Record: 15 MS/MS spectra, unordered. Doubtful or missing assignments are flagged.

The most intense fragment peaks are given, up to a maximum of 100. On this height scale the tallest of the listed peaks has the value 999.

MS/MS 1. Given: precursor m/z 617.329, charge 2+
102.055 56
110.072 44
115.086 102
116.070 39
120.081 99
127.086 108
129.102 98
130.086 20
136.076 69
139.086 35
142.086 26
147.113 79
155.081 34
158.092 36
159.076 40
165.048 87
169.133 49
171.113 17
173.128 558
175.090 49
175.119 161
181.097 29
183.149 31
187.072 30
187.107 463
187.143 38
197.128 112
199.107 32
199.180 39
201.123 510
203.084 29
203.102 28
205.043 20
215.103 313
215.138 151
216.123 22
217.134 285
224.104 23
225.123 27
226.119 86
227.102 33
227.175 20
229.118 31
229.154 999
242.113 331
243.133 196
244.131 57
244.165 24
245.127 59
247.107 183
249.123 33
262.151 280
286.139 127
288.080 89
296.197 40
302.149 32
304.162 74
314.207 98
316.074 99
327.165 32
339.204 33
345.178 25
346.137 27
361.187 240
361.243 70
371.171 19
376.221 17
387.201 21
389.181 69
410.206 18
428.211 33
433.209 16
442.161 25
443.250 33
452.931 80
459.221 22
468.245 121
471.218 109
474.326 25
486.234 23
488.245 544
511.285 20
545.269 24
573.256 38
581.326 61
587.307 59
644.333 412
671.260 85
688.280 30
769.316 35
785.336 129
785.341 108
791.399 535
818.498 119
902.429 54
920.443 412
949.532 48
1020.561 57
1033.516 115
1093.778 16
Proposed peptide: none found

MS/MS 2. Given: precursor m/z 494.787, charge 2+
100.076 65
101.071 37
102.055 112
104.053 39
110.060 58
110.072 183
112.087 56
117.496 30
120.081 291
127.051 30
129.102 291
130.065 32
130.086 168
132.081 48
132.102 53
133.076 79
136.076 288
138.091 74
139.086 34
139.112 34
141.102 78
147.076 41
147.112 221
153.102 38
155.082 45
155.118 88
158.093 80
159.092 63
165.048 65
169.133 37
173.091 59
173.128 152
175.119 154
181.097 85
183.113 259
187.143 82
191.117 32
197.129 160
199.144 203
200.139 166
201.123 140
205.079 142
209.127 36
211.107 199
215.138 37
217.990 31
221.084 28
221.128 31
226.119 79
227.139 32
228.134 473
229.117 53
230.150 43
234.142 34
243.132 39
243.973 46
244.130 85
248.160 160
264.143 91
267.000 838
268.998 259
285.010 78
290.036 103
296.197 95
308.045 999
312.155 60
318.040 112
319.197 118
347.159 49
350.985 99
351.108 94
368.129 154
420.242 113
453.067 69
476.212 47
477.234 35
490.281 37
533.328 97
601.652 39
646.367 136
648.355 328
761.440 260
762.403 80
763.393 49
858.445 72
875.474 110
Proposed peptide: no peptide assigned

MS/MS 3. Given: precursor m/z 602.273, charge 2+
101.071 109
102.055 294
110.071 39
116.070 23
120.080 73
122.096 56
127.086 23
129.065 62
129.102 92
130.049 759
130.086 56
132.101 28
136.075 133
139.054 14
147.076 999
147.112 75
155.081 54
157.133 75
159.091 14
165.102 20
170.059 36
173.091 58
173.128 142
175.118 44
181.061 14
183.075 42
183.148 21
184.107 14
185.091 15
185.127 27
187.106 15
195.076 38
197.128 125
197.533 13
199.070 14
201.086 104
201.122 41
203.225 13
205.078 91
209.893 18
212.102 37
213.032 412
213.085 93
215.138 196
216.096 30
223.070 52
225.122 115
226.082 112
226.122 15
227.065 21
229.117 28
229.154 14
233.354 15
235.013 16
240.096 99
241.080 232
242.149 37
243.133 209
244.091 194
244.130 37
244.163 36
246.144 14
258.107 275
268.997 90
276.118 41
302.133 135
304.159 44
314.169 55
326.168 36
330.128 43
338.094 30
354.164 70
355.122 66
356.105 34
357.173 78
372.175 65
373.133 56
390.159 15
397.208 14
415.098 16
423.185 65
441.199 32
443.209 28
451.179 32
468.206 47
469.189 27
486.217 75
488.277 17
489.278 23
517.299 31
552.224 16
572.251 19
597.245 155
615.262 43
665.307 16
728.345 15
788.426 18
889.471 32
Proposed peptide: no reliable match

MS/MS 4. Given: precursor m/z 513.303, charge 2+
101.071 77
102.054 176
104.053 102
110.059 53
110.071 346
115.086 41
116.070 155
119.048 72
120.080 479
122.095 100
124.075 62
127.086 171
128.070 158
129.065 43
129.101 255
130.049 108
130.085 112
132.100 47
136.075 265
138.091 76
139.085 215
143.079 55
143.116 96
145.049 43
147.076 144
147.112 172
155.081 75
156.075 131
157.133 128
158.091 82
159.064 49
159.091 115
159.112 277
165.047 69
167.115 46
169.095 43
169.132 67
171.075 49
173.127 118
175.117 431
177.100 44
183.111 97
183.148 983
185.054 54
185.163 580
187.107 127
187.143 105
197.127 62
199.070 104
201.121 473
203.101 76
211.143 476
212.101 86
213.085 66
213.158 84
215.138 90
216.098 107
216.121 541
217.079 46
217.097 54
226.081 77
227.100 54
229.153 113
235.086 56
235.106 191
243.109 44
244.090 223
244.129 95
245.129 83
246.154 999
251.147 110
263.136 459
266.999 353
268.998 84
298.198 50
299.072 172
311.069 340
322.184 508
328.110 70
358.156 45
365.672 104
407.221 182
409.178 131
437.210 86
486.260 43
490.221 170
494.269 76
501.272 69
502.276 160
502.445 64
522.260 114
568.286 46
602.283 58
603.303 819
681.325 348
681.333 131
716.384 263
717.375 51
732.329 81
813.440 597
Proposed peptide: no reliable match

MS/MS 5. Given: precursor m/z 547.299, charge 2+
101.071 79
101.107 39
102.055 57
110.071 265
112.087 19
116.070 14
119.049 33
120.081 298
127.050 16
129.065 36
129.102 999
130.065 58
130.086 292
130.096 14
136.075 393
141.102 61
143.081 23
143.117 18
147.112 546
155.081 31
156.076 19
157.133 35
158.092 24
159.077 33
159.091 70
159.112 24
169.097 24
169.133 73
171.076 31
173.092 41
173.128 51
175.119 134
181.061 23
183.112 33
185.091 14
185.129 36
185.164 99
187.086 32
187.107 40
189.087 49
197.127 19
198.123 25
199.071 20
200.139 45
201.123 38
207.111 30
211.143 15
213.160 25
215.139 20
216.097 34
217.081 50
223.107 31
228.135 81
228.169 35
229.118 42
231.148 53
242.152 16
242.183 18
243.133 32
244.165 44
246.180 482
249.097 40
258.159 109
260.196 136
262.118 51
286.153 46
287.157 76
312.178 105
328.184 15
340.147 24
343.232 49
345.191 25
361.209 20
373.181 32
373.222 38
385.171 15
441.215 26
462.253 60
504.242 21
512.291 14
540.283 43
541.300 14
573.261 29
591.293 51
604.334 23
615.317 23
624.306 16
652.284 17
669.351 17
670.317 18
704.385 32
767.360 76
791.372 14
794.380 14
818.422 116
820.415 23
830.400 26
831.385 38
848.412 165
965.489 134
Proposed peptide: KFNLETDVK
Probability: 0.99
Theoretical neutral mass: 1092.5815 Da
Share of listed intensity explained: 50%
Ions assigned:
ion	m/z
y1	147.112
y2	246.180
y3	361.209
y4	462.253
y5	591.293
y6	704.385
y7	818.422
y8	965.489
b7	848.412
y1-H2O	129.102
y1-NH3	130.086
y2-H2O	228.169
b2-H2O	258.159
b5-NH3	615.317
b7-H2O	830.400
b7-NH3	831.385
a1	101.107
a7	820.415
FNLE internal	504.242
imm E	102.055
imm F	120.081

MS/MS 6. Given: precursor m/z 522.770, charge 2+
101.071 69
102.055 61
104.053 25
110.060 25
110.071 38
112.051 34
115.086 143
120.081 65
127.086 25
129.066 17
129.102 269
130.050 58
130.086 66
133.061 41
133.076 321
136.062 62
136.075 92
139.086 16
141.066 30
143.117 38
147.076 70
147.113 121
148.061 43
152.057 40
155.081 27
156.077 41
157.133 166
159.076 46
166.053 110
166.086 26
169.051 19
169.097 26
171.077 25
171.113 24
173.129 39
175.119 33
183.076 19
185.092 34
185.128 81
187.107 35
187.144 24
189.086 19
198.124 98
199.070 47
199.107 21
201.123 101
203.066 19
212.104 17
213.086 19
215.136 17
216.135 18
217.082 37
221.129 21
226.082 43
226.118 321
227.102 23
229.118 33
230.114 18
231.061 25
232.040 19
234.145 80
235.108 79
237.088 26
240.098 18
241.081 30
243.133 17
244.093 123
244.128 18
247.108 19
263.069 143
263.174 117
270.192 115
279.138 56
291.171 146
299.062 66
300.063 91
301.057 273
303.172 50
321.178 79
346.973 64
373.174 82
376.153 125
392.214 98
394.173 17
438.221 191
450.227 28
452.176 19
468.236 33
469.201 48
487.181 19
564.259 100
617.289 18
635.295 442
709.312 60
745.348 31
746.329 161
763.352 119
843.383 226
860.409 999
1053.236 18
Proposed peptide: no peptide assigned

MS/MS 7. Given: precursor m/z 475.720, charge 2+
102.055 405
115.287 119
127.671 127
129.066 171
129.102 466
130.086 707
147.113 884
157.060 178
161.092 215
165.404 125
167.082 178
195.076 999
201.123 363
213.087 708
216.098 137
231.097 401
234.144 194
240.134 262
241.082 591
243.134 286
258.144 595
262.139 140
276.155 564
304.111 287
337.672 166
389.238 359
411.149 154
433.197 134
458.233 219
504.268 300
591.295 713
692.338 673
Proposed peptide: no peptide assigned

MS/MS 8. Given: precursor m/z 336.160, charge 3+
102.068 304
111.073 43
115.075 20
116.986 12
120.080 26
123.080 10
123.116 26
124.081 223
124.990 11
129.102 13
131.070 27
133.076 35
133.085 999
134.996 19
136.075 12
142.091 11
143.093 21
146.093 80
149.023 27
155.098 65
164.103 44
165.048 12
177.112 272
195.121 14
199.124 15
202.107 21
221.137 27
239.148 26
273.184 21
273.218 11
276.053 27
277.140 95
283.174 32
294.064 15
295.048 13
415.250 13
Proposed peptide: none found

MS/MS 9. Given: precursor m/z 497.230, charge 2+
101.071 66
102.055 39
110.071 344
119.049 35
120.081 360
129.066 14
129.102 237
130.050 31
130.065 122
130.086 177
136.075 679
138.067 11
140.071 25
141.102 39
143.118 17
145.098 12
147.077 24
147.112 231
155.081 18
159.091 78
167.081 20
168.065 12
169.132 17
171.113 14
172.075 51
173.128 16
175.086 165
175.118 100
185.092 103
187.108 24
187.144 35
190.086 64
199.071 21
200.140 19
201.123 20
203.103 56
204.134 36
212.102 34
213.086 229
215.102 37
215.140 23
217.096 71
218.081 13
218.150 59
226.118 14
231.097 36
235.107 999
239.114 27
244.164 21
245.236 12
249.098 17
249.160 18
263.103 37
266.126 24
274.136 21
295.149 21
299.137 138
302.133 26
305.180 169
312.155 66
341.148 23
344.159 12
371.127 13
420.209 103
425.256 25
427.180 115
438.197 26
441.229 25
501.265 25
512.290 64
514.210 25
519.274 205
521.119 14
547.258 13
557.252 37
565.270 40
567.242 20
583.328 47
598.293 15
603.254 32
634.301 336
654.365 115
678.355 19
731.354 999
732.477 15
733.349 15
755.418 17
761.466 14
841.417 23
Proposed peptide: no peptide assigned

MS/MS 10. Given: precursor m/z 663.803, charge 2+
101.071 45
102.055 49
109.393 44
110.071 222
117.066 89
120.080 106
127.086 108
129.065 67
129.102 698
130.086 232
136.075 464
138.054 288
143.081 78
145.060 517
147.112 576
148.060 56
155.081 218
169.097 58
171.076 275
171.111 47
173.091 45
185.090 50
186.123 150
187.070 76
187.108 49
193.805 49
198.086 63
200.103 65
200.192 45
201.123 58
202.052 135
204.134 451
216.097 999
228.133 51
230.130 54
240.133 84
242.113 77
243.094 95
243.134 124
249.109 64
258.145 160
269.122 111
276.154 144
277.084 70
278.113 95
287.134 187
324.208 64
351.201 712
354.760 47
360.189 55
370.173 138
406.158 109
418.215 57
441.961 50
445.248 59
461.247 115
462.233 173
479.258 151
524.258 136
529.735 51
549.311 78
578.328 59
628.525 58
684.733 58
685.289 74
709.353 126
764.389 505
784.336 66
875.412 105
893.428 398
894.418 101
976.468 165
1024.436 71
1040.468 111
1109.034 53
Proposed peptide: unknown

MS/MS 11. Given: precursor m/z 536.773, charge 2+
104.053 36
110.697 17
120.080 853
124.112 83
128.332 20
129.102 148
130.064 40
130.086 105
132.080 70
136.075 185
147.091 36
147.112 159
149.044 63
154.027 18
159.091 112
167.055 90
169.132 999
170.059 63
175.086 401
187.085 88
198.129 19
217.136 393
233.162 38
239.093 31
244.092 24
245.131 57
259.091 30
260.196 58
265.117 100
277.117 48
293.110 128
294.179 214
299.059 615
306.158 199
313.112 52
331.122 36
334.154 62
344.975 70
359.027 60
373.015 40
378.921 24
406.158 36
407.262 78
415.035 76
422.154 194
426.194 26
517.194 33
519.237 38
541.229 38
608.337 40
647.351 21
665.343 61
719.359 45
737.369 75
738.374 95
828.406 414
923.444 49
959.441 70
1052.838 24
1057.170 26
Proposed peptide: LMYEEFLK
Probability: 0.90
Theoretical neutral mass: 1071.5311 Da
Share of listed intensity explained: 39%
Ions assigned:
ion	m/z
y1	147.112
y2	260.196
y3	407.262
y5	665.343
y6	828.406
y7	959.441
b2	245.131
y1-H2O	129.102
y1-NH3	130.086
a2	217.136
EEF internal	406.158
YEE internal	422.154
EEFL internal	519.237
imm M	104.053
imm F	120.080
imm Y	136.075

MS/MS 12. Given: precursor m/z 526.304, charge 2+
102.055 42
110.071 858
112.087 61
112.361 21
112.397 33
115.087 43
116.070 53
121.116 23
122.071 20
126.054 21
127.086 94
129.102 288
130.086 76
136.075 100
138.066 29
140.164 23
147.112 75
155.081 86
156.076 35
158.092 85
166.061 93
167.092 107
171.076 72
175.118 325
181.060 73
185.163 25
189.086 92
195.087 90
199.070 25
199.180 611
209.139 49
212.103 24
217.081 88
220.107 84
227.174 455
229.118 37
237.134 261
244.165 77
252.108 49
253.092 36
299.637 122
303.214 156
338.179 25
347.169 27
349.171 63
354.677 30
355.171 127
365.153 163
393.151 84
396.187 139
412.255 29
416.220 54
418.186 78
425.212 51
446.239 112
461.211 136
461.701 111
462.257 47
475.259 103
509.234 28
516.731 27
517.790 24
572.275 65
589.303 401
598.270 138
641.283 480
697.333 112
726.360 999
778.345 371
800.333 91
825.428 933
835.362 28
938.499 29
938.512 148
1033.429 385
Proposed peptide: IIVHNGDRK
Probability: 0.98
Theoretical neutral mass: 1050.5934 Da
Share of listed intensity explained: 54%
Ions assigned:
ion	m/z
y1	147.112
y2	303.214
y4	475.259
y5	589.303
y6	726.360
y7	825.428
y8	938.512
b2	227.174
y1-H2O	129.102
y1-NH3	130.086
y5-NH3	572.275
y6-H2O^2	354.677
y6-NH3^2	355.171
a2	199.180
parent-NH3^2	517.790
VH-CO internal	209.139
VH internal	237.134
HN internal	252.108
imm H	110.071
imm R-NH3	112.087

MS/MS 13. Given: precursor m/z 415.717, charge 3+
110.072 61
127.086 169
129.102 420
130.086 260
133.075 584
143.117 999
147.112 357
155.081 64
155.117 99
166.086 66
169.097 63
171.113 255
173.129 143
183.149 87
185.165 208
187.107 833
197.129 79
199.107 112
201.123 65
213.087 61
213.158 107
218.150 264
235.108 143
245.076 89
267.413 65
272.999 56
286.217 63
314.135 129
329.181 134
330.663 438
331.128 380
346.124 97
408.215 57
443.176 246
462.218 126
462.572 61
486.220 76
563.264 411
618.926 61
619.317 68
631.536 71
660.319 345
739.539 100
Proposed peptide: no peptide assigned

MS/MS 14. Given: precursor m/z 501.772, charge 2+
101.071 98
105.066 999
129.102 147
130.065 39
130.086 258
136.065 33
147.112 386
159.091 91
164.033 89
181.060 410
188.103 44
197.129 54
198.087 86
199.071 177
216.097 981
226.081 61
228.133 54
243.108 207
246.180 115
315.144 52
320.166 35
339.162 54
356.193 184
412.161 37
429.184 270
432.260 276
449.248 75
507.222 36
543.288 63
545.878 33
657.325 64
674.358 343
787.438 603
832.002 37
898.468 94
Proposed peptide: SQLNQWVK
Probability: 0.90
Theoretical neutral mass: 1001.5294 Da
Share of listed intensity explained: 69%
Ions assigned:
ion	m/z
y1	147.112
y2	246.180
y3	432.260
y5	674.358
y6	787.438
b2	216.097
y1-H2O	129.102
y1-NH3	130.086
y4-NH3	543.288
y7-NH3	898.468
b2-H2O	198.087
b2-NH3	199.071
a2	188.103
LN internal	228.133
NQ internal	243.108
QW internal	315.144
QLN internal	356.193
NQW internal	429.184
imm Q	101.071
imm W	159.091

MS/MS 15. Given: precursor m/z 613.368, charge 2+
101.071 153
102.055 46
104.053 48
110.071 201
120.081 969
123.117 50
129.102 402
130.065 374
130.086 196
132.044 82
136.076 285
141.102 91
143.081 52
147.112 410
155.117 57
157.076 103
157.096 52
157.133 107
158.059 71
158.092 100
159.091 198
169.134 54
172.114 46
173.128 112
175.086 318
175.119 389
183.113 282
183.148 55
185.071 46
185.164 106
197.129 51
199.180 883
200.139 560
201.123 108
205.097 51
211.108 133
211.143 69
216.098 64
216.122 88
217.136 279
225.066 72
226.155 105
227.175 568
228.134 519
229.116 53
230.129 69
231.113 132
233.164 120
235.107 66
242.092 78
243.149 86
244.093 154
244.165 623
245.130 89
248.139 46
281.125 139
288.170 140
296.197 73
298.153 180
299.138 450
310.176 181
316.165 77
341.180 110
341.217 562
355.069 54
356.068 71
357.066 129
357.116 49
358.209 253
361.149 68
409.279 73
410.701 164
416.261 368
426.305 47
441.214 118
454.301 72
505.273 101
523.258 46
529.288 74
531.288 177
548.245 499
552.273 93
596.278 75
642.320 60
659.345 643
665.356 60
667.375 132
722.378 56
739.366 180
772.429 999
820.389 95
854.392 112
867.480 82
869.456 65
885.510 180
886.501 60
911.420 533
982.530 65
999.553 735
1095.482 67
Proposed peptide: NLLLLEQNLR
Probability: 0.75
Ions assigned:
ion	m/z
y1	175.119
y5	659.345
y6	772.429
y7	885.510
b2	228.134
b3	341.217
b4	454.301
y1-NH3	158.092
y5-NH3	642.320
b2-NH3	211.108
a2	200.139
a4	426.305
imm Q	101.071
imm E	102.055

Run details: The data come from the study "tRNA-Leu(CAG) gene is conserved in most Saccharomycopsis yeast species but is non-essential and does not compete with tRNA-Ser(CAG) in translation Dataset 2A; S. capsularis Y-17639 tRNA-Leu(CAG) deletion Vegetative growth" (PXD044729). The sample comes from Saccharomycopsis capsularis. The protease here was trypsin. Acquired on Q Exactive. Note that fragments of known charge are reported as if singly charged.